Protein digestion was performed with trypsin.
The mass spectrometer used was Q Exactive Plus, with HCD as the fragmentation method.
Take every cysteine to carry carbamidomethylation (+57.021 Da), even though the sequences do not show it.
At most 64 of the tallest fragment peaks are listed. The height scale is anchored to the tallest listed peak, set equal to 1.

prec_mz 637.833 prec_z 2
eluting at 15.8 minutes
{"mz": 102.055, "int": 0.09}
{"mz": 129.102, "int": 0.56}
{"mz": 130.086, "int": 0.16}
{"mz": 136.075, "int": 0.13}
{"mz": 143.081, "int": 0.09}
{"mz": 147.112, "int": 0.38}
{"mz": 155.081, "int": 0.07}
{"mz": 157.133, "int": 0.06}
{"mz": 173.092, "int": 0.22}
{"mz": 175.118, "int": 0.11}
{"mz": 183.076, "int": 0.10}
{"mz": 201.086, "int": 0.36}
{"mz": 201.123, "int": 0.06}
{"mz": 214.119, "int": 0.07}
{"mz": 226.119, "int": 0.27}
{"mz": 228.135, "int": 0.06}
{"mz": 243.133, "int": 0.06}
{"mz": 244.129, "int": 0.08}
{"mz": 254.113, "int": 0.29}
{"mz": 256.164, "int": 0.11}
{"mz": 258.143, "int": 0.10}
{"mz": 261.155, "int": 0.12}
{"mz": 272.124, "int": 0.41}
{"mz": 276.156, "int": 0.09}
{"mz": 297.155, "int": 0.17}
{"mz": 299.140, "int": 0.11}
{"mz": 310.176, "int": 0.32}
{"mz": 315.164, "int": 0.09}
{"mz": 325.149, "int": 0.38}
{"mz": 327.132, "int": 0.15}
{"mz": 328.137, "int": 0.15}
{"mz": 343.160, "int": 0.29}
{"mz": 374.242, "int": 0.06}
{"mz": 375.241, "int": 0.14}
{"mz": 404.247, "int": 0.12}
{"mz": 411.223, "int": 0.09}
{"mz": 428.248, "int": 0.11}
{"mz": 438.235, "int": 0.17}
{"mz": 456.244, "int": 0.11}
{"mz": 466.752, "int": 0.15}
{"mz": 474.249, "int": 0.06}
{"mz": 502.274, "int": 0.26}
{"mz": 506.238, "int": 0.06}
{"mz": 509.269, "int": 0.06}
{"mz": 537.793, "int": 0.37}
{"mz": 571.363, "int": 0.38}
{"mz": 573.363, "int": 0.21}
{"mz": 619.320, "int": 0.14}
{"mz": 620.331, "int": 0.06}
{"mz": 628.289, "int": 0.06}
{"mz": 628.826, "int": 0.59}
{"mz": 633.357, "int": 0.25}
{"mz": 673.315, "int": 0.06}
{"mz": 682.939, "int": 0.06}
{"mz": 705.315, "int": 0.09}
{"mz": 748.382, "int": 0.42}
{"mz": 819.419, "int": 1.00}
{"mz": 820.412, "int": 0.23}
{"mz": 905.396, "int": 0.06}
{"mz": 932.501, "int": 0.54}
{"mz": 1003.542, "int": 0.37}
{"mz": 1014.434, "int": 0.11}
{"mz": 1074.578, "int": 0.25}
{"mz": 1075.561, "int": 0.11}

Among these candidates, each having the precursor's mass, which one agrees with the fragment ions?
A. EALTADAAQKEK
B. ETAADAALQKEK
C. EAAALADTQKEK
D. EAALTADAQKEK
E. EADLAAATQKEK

Answer: C
Matched fragment ions of the b and y series: 6 for A, 3 for B, 16 for C, 9 for D and 7 for E.

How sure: high
Peaks accounted for:
y1: 147.112
y2: 276.156
y3: 404.247
y5: 633.357
y6: 748.382
y7: 819.419
y8: 932.501
y8 2+: 466.752
y9: 1003.542
y9 2+: 502.274
y10: 1074.578
y10 2+: 537.793
b2: 201.086
b3: 272.124
b4: 343.160
b5: 456.244
y1-H2O: 129.102
y1-NH3: 130.086
y2-H2O: 258.143
b2-H2O: 183.076
b3-H2O: 254.113
b4-H2O: 325.149
b5-H2O: 438.235
b6-H2O: 509.269
a1: 102.055
a2: 173.092
a3: 244.129
a4: 315.164
a5: 428.248
p-H2O 2+: 628.826
internal AA: 143.081
internal AAA: 214.119
internal AAL: 256.164